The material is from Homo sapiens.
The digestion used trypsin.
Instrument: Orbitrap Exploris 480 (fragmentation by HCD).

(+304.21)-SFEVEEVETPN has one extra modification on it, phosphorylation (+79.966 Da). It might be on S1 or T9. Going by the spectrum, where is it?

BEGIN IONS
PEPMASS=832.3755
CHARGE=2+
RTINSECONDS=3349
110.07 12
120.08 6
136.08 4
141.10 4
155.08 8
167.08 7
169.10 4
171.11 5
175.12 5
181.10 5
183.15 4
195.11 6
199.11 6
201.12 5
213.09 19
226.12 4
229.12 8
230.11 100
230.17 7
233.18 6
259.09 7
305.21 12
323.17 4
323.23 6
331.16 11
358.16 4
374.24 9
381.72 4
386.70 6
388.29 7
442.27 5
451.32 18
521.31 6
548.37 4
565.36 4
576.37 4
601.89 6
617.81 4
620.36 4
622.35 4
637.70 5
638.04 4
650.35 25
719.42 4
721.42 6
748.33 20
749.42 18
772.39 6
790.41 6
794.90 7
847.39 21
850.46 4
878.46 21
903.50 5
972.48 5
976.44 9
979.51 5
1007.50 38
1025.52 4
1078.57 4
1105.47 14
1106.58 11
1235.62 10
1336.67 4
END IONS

Take b3 at 748.33, b4 at 847.39 and b6 at 1105.47: this evidence fits S1 and not T9. Position of the modification: S1. Written out: (+304.21)-S(+79.97)FEVEEVETPN.

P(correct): 99%
Peak annotations:
Imm-F	120.08
int(TP-CO)	171.11
int(TP-H2O)	181.10
int(TP)	199.11
int(EV-CO)	201.12
y2-NH3	213.09
int(EV)	229.12
y2	230.11
int(EE)	259.09
intact tag	305.21
y3	331.16
int(EVE)	358.16
b2-H3PO4	521.31
b3-H3PO4	650.35
b3	748.33
b4-H3PO4	749.42
b4	847.39
b5-H3PO4	878.46
b5	976.44
b6-H3PO4	1007.50
b6	1105.47
b7-H3PO4	1106.58
b8-H3PO4	1235.62
b9-H3PO4	1336.67